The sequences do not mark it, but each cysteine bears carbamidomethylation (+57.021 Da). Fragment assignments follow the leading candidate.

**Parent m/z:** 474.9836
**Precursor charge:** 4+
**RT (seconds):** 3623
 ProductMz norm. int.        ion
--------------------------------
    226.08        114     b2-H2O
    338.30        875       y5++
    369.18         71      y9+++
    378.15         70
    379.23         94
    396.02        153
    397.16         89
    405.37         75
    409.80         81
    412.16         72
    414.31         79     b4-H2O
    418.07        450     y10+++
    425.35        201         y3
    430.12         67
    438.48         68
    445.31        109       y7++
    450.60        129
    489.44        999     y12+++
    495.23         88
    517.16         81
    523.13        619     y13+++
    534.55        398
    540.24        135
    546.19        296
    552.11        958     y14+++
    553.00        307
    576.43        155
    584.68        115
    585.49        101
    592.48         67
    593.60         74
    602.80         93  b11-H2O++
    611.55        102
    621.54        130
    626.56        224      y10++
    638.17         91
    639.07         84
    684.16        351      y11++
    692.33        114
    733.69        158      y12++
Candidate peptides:
- ENSTVDFSKVDLHFMK	99%
Molecular formula: C84H129N21O27S | Share of listed intensity explained: 62% | Cleavages seen: 9 of 15

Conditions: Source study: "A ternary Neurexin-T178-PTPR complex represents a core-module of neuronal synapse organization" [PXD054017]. The study covers Mus musculus and Rattus norvegicus. Recorded for this sample: material: brain membrane fraction; treatment: affinity purification with anti-TAFA2; method: Orbitrap Elite, CID top10. The protease used was trypsin. Tandem mass spectra were obtained by CID. Fragment masses are of low resolution, good to about 0.5 m/z.